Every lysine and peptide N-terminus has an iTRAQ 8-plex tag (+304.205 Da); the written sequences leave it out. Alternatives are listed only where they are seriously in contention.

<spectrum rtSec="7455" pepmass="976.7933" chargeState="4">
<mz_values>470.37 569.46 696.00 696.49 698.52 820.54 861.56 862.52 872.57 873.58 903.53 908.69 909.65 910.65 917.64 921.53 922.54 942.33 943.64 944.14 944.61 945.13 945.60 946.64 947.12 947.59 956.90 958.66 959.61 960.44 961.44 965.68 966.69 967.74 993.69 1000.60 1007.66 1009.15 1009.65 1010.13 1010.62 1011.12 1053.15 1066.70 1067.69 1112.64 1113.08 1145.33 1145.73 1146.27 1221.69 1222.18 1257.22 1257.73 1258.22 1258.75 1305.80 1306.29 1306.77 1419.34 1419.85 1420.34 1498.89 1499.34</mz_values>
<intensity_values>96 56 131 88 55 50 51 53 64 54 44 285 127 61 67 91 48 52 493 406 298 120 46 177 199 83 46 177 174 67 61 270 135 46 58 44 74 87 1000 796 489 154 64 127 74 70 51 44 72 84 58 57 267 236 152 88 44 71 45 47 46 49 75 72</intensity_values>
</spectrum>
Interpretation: GVNIGGAGSYIYEKPPTEAPQVTGPIEVPVVR isolated at M+1
Estimated probability: 0.75
Could also be: GVN(+0.98)IGGAGSYIYEKPPTEAPQVTGPIEVPVVR (0.05); GVNIGGAGSYIYEKPPTEAPQ(+0.98)VTGPIEVPVVR (0.05); another sequence or form (0.15)
Assignments (first sequence):
- y4, 470.37
- y5, 569.46
- y13(2+), 696.00
- y6, 698.52
- y8, 908.69
- y8 M+1, 909.65
- y18(2+), 943.64
- y9, 965.68
- y9 M+1, 966.69
- b14(2+), 1009.65
- y10, 1066.70
- y10 M+1, 1067.69
- b18(2+), 1221.69
- b19(2+), 1257.22
- b22(2+), 1419.34

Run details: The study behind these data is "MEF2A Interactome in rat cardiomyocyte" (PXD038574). The sample comes from Rattus norvegicus. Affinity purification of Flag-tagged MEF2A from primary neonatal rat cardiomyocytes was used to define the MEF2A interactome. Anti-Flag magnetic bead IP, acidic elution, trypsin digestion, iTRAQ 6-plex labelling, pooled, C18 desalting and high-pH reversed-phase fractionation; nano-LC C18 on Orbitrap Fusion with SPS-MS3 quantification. Conditions of this sample: strain: Sprague Dawley; material: primary neonatal cardiomyocytes; treatment: anti-Flag immunoprecipitation; medium: DMEM/F12 with 10% fetal bovine serum; mixed conditions: 3 Flag-MEF2A transfected and 3 non-transfected control IPs. enzyme=trypsin. MS/MS on Orbitrap Fusion, fragmentation by CID. MS2 resolution: low (0.5 m/z tolerance).